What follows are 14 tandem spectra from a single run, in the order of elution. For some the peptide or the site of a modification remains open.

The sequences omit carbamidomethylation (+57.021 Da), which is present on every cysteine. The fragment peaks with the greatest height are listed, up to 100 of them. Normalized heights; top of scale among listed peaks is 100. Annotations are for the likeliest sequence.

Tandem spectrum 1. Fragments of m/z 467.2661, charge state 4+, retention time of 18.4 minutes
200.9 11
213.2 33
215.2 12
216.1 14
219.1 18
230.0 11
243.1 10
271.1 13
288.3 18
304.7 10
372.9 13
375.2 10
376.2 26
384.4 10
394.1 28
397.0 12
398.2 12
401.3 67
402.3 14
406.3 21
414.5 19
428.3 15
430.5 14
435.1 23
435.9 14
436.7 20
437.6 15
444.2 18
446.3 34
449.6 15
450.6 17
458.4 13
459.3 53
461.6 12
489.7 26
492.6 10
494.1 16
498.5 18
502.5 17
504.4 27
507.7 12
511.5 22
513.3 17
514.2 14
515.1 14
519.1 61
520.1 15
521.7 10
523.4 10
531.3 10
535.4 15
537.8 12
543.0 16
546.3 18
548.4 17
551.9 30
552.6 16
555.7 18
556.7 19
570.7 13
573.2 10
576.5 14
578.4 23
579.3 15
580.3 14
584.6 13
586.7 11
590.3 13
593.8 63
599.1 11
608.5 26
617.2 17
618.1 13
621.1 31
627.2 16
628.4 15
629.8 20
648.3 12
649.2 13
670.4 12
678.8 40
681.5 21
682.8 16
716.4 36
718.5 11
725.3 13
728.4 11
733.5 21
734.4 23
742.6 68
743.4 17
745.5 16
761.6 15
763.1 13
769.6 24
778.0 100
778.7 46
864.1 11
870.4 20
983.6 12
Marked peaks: 401.3 y3 +PER; 870.4 y7; 983.6 y8 +L; 492.6 y8 2+; 621.1 y10 2+ +EK; 678.8 y11 2+ +D; 778.0 y13 2+ +AQ; 519.1 y13 3+; 213.2 b2 +VL; 511.5 b5 +VAQ; 742.6 y6 or y12 2+; 402.3 y3 M+1
Leading candidate: VLVAQDEKLKNNLPER
Conf.: high
Monoisotopic mass: 1865.0371 Da
Intensity explained: 24%
Source protein: Probable electron transfer flavoprotein subunit alpha, mitochondrial (F27D4.1, Q93615)
Organism: Caenorhabditis elegans

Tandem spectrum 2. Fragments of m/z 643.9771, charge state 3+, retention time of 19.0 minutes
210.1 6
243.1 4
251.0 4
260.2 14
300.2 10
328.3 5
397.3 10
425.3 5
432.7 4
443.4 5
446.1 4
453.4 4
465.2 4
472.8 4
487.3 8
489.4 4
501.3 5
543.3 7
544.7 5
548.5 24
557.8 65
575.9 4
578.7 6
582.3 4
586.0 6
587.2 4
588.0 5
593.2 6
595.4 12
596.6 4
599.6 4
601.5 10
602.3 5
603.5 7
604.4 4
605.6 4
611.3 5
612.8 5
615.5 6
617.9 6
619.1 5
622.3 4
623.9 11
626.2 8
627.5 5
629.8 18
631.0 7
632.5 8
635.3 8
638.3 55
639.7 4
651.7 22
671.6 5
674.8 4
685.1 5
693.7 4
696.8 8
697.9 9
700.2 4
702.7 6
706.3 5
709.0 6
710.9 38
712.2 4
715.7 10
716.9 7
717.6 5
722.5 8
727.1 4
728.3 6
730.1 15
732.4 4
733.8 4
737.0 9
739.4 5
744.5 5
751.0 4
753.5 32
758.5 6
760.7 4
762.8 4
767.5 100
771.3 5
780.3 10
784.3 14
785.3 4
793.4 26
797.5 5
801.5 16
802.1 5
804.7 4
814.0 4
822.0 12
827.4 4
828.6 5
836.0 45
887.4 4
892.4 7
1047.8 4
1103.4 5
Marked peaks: no assignments
Leading candidate: not identified

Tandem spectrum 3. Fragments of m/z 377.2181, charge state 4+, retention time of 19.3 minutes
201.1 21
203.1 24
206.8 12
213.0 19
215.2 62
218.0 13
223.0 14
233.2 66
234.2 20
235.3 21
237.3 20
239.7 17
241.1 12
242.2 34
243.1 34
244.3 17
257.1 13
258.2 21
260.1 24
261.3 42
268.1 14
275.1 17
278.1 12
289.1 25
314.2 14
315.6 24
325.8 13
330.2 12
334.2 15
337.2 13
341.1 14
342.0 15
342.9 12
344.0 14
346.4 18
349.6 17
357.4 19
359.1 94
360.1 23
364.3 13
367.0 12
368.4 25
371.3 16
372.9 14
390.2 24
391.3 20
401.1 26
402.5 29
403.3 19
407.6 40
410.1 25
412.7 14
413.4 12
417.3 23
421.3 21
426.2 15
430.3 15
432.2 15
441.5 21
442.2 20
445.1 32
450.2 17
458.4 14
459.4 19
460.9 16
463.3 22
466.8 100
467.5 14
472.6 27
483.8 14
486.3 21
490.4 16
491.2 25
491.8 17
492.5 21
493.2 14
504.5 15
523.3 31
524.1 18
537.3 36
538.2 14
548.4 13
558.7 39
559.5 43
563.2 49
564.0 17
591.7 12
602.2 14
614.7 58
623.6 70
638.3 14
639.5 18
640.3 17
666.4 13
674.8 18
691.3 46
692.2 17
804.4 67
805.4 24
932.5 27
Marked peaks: 275.1 y2 +QK; 403.3 y4 +GA; 563.2 y5 +C; 691.3 y6 +K; 346.4 y6 2+; 804.4 y7 +I; 932.5 y8 +K; 466.8 y8 2+; 523.3 y9 2+ +I; 558.7 y10 2+ +A; 623.6 y11 2+ +E; 390.2 b3 +FLE; 257.1 y2-H2O; 233.2 a2; 692.2 y6 M+1; 805.4 y7 M+1
Leading candidate: FLEAIKIKCGAQK
Conf.: high
Monoisotopic mass: 1504.8436 Da
Intensity explained: 26%
Source protein: Cytochrome c oxidase subunit 5A, mitochondrial (cox-5A, P55954)
Organism: Caenorhabditis elegans

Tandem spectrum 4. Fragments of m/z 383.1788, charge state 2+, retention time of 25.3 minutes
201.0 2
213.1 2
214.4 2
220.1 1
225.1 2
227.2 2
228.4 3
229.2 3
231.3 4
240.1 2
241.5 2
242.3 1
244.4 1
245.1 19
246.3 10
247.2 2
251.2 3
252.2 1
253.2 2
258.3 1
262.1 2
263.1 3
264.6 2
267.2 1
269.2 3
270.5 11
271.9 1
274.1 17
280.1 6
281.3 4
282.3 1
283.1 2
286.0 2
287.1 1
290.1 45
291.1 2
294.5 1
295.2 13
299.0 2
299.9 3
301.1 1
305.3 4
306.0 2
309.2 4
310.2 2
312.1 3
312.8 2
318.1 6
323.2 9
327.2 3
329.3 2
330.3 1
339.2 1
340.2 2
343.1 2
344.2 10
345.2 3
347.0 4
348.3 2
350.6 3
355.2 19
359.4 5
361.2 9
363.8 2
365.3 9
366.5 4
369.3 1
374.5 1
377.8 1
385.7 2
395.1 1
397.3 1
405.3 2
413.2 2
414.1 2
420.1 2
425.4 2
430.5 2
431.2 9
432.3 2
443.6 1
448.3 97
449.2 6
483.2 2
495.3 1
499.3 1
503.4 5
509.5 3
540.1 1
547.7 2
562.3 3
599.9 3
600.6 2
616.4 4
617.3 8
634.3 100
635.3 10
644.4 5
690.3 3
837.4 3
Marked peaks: no assignments
Leading candidate: not identified

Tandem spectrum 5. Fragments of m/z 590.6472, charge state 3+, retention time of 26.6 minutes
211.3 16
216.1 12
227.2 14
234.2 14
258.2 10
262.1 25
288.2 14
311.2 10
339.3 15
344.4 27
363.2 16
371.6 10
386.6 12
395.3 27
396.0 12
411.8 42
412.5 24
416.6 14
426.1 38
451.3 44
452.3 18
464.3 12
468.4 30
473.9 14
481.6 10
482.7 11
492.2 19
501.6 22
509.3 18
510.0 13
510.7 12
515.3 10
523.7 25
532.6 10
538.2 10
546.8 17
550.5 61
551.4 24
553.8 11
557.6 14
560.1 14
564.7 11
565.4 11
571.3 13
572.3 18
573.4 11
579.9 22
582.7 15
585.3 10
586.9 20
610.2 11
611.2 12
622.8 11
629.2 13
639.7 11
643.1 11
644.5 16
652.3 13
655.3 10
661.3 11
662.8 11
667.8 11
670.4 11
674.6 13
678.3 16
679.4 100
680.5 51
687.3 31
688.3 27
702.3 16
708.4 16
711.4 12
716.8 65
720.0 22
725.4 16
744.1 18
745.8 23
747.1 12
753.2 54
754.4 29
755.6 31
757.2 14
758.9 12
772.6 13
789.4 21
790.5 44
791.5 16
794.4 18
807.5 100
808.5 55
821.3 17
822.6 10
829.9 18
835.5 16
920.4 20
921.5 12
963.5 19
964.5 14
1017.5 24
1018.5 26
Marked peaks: 288.2 y2 +IR; 451.3 y3 +Y; 550.5 y4 +V; 679.4 y5 +E; 807.5 y6 +Q; 920.4 y7 +L; 1017.5 y8 +P; 509.3 y8 2+; 711.4 y11 2+ +KLY; 262.1 b2 +TC; 753.2 b6; 426.1 b7 2+ +P; 963.5 b8 +L; 452.3 y3 M+1; 551.4 y4 M+1; 680.5 y5 M+1; 808.5 y6 M+1; 921.5 y7 M+1; 964.5 b8 M+1
Leading candidate: TCSKLYPLQEVYIR
Conf.: very high
Monoisotopic mass: 1768.9182 Da
Intensity explained: 34%
Source protein: Small ribosomal subunit protein eS1 (rps-3A, P48154)
Organism: Caenorhabditis elegans

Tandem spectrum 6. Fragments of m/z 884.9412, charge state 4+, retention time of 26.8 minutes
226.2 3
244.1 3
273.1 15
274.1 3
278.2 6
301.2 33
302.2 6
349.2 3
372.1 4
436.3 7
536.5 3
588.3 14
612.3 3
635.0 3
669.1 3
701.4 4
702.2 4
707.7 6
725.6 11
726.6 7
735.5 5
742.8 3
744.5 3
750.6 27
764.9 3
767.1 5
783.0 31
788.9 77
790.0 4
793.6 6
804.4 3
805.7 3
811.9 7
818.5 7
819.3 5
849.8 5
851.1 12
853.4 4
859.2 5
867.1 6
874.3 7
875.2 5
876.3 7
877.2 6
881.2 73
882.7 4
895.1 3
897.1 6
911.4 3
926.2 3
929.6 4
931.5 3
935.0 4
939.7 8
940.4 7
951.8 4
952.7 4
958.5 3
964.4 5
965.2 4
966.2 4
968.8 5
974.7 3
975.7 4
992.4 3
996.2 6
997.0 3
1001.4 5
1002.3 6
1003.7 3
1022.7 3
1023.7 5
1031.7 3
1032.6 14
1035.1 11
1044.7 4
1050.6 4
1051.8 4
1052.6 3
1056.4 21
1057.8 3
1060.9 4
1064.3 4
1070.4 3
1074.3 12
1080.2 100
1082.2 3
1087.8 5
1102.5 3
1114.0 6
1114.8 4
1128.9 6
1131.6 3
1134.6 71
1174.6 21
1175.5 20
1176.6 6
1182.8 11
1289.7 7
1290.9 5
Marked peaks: no assignments
Leading candidate: no reliable match

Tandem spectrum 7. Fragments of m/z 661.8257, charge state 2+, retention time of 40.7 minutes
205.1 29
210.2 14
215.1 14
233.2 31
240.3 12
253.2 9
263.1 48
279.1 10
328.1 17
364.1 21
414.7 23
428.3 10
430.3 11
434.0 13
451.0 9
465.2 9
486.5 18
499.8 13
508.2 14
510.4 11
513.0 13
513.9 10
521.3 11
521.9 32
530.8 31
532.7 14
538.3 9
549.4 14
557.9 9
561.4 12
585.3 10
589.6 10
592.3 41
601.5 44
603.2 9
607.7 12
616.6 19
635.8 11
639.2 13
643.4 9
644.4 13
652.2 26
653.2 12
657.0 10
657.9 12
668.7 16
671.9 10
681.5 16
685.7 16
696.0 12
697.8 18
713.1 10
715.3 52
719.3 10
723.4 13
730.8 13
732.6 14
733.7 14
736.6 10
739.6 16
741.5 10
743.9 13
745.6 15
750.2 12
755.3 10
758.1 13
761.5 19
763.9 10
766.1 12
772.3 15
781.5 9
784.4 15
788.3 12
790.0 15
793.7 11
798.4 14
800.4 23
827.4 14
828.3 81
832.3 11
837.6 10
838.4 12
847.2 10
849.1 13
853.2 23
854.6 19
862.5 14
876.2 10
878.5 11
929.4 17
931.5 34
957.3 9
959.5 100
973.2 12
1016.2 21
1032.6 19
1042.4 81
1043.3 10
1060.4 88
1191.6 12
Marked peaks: no assignments
Leading candidate: no confident match

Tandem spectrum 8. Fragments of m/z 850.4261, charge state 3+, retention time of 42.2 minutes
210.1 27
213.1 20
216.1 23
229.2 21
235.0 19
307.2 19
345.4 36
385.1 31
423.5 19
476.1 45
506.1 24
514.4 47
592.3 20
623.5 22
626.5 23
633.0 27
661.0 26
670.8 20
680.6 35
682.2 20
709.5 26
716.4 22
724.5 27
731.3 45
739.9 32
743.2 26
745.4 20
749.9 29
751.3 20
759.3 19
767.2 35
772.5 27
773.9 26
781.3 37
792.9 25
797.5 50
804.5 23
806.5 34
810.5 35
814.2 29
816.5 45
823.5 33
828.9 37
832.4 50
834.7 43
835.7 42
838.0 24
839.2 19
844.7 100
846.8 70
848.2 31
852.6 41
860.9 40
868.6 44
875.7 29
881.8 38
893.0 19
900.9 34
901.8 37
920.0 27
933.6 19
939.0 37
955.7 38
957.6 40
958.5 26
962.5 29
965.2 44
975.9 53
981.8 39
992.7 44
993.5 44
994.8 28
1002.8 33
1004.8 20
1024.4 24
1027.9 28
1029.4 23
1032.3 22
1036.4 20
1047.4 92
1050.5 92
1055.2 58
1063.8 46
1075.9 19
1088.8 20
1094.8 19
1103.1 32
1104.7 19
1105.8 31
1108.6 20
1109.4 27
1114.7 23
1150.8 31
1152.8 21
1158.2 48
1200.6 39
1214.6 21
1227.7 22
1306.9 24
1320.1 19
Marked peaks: 345.4 y3 +GLR; 846.8 y8; 975.9 y9 +E; 1088.8 y10 +I; 993.5 y18 2+; 1114.7 y20 2+ +KD; 1158.2 y21 2+ +S; 992.7 b9; 682.2 b12 2+ +VRD; 852.6 b15 2+ +VIE; 1103.1 b20 2+; 844.7 prec-H2O 3+
Leading candidate: FSSKDAENLVRDVIEPMASDGLR
Conf.: high
Monoisotopic mass: 2548.2592 Da
Intensity explained: 16%
Source protein: Calcium-transporting ATPase (mca-3, O76832)
Organism: Caenorhabditis elegans

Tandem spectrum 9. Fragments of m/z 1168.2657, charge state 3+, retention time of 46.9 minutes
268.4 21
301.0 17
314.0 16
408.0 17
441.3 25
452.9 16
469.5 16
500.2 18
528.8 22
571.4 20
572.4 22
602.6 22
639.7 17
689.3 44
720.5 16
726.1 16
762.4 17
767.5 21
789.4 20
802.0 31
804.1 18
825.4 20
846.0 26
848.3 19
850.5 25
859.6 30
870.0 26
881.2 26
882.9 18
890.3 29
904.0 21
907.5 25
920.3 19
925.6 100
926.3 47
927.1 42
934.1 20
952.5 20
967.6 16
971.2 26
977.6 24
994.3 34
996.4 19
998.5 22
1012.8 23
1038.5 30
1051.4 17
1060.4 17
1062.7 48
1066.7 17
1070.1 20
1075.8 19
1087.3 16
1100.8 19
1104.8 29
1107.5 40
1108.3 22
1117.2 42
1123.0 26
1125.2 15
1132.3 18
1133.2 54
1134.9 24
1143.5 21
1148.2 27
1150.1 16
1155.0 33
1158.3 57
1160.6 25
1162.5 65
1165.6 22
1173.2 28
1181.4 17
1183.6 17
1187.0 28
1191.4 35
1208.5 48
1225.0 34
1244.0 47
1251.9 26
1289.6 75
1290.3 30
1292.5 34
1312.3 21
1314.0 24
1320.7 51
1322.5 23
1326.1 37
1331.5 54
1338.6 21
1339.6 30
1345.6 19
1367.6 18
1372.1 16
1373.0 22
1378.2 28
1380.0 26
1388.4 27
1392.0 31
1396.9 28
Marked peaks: no assignments
Leading candidate: none found

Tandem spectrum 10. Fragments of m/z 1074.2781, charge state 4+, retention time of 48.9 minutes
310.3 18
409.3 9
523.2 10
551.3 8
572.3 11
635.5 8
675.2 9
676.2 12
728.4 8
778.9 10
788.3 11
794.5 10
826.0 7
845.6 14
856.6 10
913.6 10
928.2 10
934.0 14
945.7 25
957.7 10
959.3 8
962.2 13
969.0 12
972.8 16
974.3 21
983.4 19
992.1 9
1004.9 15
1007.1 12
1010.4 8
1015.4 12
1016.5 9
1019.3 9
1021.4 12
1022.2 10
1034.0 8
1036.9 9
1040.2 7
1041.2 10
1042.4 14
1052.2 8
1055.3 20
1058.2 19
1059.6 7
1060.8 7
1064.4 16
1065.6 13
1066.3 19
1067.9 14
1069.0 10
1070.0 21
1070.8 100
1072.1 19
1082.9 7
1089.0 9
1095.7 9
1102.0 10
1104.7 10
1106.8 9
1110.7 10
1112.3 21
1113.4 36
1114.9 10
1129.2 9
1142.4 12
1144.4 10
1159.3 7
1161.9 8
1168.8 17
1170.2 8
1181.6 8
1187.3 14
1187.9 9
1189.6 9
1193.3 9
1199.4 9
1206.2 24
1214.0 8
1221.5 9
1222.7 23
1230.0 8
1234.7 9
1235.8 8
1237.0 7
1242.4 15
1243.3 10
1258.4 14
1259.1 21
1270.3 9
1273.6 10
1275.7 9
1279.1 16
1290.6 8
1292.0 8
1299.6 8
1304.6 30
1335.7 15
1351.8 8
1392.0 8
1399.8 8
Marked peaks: 310.3 y2 +YK; 409.3 y3 +V; 572.3 y4 +Y; 959.3 y7 +MQQ; 1234.7 y9 +FQ; 1221.5 y21 2+; 523.2 b6; 794.5 b9 +SAL; 1235.8 y9 M+1
Leading candidate: [Acetyl]-SGGAAHSALTEEDVMKLLATQAHLGSTNLNFQMQQYVYK
Conf.: high
Monoisotopic mass: 4293.0834 Da
Intensity explained: 7%
Source protein: Small ribosomal subunit protein uS2 (rps-0, P46769)
Organism: Caenorhabditis elegans

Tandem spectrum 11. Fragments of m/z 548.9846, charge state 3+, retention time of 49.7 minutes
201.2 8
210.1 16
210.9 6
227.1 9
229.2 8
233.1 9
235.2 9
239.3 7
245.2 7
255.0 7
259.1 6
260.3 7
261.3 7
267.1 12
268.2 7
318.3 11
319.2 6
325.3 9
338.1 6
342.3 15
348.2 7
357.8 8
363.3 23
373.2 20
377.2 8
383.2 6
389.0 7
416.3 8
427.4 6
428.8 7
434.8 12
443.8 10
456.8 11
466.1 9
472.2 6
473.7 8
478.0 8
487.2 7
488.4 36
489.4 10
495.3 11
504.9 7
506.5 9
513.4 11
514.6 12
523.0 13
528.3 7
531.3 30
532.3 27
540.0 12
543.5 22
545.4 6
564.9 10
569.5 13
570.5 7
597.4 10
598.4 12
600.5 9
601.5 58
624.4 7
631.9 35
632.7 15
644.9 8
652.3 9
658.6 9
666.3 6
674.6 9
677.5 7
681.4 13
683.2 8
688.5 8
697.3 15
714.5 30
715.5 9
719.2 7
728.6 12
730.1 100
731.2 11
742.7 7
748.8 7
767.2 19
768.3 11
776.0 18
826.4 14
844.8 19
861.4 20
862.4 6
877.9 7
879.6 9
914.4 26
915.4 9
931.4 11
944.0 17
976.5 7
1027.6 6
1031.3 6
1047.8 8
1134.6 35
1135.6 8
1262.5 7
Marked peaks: 260.3 y2 +LK; 373.2 y3 +L; 488.4 y4 +D; 601.5 y5 +L; 714.5 y6 +L; 357.8 y6 2+; 861.4 y7 +F; 976.5 y8 +D; 1047.8 y9 +A; 1134.6 y10 +S; 631.9 y11 2+ +K; 681.4 y12 2+ +V; 730.1 y13 2+ +P; 383.2 b3 +WPV; 598.4 b5 +KS; 931.4 b8 +ADF; 466.1 b8 2+; 523.0 b9 2+ +L; 697.3 y6-NH3; 652.3 b6-NH3; 489.4 y4 M+1; 715.5 y6 M+1; 862.4 y7 M+1; 1135.6 y10 M+1
Leading candidate: WPVKSADFLLDLLK
Conf.: very high
Monoisotopic mass: 1643.9287 Da
Intensity explained: 38%
Source protein: Large ribosomal subunit protein uL22 (rpl-17, Q9BL19)
Organism: Caenorhabditis elegans

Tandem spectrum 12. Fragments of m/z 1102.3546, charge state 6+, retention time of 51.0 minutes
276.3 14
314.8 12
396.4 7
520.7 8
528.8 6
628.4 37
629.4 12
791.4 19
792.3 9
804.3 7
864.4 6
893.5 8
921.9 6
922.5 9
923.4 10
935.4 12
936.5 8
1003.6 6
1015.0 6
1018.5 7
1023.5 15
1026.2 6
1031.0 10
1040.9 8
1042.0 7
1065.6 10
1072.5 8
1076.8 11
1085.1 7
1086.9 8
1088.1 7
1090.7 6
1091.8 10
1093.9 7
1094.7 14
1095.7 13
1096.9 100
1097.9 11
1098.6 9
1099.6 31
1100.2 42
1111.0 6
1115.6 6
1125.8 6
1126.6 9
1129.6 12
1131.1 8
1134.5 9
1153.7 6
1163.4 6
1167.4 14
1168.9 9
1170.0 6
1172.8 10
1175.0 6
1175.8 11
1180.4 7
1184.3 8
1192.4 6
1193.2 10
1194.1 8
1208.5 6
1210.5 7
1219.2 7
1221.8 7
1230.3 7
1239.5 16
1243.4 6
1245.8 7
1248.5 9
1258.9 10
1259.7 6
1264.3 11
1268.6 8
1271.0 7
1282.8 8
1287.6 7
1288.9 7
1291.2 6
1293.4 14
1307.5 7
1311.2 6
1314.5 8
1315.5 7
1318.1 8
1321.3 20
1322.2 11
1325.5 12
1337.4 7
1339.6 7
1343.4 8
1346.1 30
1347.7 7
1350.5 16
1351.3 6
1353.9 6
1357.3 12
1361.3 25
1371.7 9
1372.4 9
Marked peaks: no assignments
Leading candidate: no reliable match

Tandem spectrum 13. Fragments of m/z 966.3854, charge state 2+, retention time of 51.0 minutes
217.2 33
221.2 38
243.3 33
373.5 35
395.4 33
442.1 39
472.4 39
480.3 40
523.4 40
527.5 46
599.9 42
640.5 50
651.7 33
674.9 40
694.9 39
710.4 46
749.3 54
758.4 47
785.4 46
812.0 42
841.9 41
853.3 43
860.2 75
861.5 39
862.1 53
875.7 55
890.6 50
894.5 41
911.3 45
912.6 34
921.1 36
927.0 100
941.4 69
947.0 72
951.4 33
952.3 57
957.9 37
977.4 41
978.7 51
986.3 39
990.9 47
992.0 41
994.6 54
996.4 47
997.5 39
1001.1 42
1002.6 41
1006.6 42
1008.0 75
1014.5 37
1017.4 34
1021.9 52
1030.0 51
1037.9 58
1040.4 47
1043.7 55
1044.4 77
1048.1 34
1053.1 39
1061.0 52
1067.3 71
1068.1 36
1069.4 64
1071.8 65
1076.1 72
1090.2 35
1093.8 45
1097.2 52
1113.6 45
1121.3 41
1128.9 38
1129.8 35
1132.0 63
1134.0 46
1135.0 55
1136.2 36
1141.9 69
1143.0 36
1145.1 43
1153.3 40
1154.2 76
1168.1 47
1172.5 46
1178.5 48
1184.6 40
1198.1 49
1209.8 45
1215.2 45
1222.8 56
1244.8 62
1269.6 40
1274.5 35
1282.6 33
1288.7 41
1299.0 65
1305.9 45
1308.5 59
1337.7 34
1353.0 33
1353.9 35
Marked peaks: no assignments
Leading candidate: no peptide assigned

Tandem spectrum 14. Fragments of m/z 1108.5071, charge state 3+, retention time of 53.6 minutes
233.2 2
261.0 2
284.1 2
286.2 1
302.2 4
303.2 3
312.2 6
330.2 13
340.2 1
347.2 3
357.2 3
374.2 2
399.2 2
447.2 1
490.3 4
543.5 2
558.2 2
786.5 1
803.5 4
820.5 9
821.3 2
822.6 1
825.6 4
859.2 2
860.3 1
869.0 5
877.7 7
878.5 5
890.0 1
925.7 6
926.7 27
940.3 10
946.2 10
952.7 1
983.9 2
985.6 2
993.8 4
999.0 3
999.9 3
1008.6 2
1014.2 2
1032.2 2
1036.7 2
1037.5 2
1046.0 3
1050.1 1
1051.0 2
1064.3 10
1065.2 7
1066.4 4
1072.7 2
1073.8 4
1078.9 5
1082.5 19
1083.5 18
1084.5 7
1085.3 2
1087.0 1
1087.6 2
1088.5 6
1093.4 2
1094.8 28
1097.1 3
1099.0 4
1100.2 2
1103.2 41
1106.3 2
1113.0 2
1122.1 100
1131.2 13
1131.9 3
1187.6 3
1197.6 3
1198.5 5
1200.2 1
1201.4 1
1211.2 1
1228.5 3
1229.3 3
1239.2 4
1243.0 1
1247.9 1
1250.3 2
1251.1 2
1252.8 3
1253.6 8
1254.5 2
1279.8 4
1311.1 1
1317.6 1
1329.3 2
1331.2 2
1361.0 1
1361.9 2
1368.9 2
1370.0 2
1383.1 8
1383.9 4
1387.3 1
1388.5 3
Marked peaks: 374.2 y3 +AQR; 820.5 y6 +PYW; 1082.5 y8 +MM; 1197.6 y9 +D; 946.2 y14 2+; 330.2 b3 +[Acetyl]-SSL; 490.3 b4 +C; 1064.3 b18 2+; 1252.8 b21 2+ +DMM; 357.2 y3-NH3; 803.5 y6-NH3; 312.2 b3-H2O; 302.2 a3; 821.3 y6 M+1
Leading candidate: [Acetyl]-SSLCPYTGRPTGLFRDFEDMMPYWAQR
Conf.: high
Monoisotopic mass: 3322.4998 Da
Intensity explained: 17%
Source protein: Stress-induced protein 1 (sip-1, Q20363)
Organism: Caenorhabditis elegans

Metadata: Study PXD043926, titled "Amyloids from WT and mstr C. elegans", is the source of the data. Species: Caenorhabditis elegans. The study profiles the amyloid proteome of Caenorhabditis elegans, comparing wild-type (N2) worms with an mstr strain. Amyloids were enriched from young adult worms and analysed by bottom-up proteomics. Young adult worms homogenized in NP-40 lysis buffer, Benzonase-treated; insoluble pellet washed, amyloids recovered in water washes and salted out with 200 mM NaCl; trypsin and chymotrypsin digestion; Orbitrap Fusion Lumos LC-MS/MS. Experimental condition: strain: N2; genotype: wild type; material: whole worms; time: young adult; extract: amyloid enrichment (water-recovered, NaCl-precipitated insoluble fraction). Protease: trypsin. Fragmentation: HCD; instrument: Orbitrap Fusion Lumos. Fragment tolerance: 0.5 m/z.